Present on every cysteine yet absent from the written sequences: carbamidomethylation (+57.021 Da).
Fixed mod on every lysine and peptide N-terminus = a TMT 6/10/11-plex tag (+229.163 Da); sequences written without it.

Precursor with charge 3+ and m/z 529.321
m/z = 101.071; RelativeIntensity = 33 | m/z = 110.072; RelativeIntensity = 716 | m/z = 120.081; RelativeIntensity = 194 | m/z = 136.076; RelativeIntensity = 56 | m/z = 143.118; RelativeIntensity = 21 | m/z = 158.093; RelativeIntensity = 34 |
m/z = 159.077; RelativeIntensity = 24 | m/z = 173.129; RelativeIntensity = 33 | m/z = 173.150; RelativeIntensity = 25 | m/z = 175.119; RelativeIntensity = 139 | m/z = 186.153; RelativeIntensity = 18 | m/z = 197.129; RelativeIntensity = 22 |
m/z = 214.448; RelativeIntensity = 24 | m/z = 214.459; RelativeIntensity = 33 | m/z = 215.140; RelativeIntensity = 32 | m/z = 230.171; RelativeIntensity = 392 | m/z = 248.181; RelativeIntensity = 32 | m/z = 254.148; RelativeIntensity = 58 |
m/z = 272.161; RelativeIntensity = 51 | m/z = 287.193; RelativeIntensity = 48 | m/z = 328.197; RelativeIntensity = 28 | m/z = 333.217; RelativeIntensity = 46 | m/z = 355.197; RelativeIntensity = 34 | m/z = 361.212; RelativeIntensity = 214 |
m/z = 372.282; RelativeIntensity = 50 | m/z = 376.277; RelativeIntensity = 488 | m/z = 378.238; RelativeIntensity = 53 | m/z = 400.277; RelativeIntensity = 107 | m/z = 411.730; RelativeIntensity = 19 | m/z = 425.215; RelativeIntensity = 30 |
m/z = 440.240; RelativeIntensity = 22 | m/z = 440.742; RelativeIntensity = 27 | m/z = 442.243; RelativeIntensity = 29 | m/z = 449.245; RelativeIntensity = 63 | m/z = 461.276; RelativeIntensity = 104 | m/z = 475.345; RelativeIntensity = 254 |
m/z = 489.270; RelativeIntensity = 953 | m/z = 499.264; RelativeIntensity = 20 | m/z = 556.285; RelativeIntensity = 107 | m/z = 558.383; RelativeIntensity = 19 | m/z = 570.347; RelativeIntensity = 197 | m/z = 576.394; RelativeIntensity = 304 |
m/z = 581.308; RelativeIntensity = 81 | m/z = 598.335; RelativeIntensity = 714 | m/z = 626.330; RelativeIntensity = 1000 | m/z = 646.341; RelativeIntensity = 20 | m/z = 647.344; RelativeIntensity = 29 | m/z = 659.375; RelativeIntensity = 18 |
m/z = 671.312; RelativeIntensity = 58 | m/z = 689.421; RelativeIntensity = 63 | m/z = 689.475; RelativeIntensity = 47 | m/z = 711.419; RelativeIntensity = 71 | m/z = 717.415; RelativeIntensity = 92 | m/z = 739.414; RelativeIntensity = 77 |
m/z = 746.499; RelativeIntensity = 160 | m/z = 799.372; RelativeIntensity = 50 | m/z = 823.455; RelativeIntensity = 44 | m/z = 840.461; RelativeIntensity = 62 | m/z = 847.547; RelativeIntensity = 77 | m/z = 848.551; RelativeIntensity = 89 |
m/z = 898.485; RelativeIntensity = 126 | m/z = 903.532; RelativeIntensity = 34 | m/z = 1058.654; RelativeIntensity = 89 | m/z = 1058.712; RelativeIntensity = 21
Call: MQHITGLTVK (0.99)
Modified residues: only the fixed ones; Molecular formula: C65[13C]8H126N16[15N]2O18S; Matched intensity: 73%; Backbone bonds with an ion: 9 of 9; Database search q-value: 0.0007; Protein: Prolyl 4-hydroxylase subunit alpha-2 (P4HA2, O15460); Protein positions: 402-411
Peak assignments: y1 (376.28); y2 (475.35); y3 (576.39); y4 (689.48); y5 (746.50); y6 (847.55); b1 (361.21); b2 (489.27); b3 (626.33); b4 (739.41); b5 (840.46); b6 2+ (449.25); y3-H2O (558.38); b5-H2O 2+ (411.73); b6-H2O 2+ (440.24); a1 (333.22); a2 (461.28); a3 (598.34); a4 (711.42); int. TG (159.08); int. IT-H2O (197.13); int. IT (215.14); int. ITG (272.16); Imm-Q (101.07); Imm-H (110.07); tag ion (230.17)

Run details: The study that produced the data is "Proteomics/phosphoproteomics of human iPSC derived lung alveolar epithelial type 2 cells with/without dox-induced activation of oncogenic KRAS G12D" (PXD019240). The sample analysed here came from Homo sapiens. Experimental condition: strain: iPSC line with NKX2-1 GFP and SFTPC tdTomato reporters; material: iPSC-derived alveolar epithelial type 2 cells; genotype: doxycycline-inducible KRAS G12D in AAVS1; extract: whole proteome; tmt mix: doxycycline vs vehicle. The digesting enzyme was trypsin. The spectra were recorded on Q Exactive HF-X. The peak lists were processed by MaxQuant, which moves fragments of known charge to their 1+ m/z.